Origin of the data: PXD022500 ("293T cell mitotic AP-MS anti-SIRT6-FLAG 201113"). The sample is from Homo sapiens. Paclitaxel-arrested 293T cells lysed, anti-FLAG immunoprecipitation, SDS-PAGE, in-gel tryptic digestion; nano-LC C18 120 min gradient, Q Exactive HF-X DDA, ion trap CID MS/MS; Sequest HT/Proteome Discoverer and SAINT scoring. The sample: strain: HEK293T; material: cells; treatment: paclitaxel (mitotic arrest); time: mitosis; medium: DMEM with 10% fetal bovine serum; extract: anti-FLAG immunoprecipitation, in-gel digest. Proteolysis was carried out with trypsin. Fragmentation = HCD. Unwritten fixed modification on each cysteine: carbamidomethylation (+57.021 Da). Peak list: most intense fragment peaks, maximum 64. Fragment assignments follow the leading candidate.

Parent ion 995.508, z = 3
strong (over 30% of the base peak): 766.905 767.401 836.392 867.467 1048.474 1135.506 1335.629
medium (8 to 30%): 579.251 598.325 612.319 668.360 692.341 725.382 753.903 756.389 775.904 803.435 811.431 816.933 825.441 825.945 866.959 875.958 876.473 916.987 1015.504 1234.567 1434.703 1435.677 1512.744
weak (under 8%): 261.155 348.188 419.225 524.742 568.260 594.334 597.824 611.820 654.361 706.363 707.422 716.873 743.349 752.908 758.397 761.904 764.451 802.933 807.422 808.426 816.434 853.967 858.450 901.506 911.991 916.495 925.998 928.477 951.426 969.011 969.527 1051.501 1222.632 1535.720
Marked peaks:
y3 +GGK 261.155
y4 +S 348.188
y5 +A 419.225
y6 +C 579.251
y7 +L 692.341
y9 +GS 836.392
y10 +D 951.426
y11 +P 1048.474
y11 2+ 524.742
y12 +S 1135.506
y12 2+ 568.260
y13 +V 1234.567
y14 +T 1335.629
y15 +V 1434.703
y16 +T 1535.720
b5 594.334
b6 +I 707.422
b7 +G 764.451
b8 +H 901.506
b11 +TGY 1222.632
b11 2+ 611.820
b12 2+ +L 668.360
b13 2+ +N 725.382
b14 2+ +T 775.904
b15 2+ +V 825.441
b16 2+ +T 875.958
b18 2+ +VS 969.011
b13-NH3 2+ 716.873
b14-H2O 2+ 766.905
b14-NH3 2+ 767.401
b15-H2O 2+ 816.434
b15-NH3 2+ 816.933
b16-H2O 2+ 866.959
b16-NH3 2+ 867.467
b17-H2O 2+ 916.495
b17-NH3 2+ 916.987
b15 2+ iso1 825.945
First choice: LKTNHIGHTGYLNTVTVSPDGSLCASGGK
Est. probability: 90%
Alternatives: none found
Modifications: only the fixed ones; Theoretical neutral mass: 2983.4822 Da; Bond coverage: 19 of 28; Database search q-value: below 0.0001; Protein match: Small ribosomal subunit protein RACK1 (RACK1, P63244); Taxon: Homo sapiens; Precursor neutral mass: 2983.502 Da; Order not fixed by the main ion series: L1-H5, T9-Y11, G21-S22, G27-K29